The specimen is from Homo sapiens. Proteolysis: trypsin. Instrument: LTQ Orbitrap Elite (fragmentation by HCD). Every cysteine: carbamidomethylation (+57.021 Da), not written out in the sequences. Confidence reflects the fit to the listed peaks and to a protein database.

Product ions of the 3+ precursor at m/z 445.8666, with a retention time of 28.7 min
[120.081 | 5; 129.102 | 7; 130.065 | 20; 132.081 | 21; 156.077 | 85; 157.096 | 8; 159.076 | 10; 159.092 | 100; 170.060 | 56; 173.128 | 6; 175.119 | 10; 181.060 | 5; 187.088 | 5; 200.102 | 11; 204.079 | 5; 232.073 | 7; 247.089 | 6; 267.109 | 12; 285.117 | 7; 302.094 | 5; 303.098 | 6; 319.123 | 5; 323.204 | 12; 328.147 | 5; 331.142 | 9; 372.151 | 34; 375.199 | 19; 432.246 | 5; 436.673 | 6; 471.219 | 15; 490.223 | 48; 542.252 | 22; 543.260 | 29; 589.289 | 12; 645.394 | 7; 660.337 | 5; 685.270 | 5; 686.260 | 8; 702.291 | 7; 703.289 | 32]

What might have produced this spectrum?
#1 AQMTEDAVDAER - 99%

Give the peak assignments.
175.119,y1
200.102,b2
331.142,b3
375.199,y3
490.223,y4
589.289,y5
660.337,y6

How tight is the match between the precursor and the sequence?
Against the calculated m/z of 445.8664, the error is +0.5 ppm.